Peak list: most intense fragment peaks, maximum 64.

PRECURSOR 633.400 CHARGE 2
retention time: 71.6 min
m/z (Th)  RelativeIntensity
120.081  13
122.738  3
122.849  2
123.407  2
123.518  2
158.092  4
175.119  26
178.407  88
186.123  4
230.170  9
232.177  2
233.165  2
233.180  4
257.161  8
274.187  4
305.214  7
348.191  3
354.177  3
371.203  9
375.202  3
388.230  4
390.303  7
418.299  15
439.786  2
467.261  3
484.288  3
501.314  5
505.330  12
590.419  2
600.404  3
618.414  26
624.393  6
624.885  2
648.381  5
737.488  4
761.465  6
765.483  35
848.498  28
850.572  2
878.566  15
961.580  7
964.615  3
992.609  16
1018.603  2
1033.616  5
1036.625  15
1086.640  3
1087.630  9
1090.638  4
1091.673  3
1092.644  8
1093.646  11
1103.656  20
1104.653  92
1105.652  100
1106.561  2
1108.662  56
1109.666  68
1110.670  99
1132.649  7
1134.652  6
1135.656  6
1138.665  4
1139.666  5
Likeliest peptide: (+304.21)-LSLFLNVR [secure, 99%]
Modified residues: a TMTpro tag on the N-terminus; Formula: C53[13C]7H101N13[15N]2O14; Cleavages seen: 7 of 7; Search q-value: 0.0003; Protein: Myeloid differentiation primary response protein MyD88 (MYD88, Q99836); Protein positions: 33-40; Taxon: Homo sapiens; Precursor neutral mass: 1264.785 Da
Assignments: 765.48 (b4), 848.50 (y7), 175.12 (y1), 618.41 (b3), 992.61 (b6), 878.57 (b5), 418.30 (b1), 120.08 (immonium F), 505.33 (b2), 371.20 (y3-NH3), 257.16 (y2-NH3), 390.30 (a1), 305.21 (intact tag), 761.47 (y6), 624.39 (precursor-H2O++), 648.38 (y5), 501.31 (y4), 737.49 (a4), 274.19 (y2), 158.09 (y1-NH3), 388.23 (y3), 348.19 (internal-SLF), 484.29 (y4-NH3), 375.20 (internal-FLN), 600.40 (b3-H2O), 964.62 (a6), 1091.67 (b7), 624.89 (precursor-NH3++), 590.42 (a3), 850.57 (a5)

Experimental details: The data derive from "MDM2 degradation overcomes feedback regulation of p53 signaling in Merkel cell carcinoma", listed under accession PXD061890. Species of origin: Homo sapiens. Digested with trypsin. Spectra were recorded on Orbitrap Fusion Lumos using HCD fragmentation.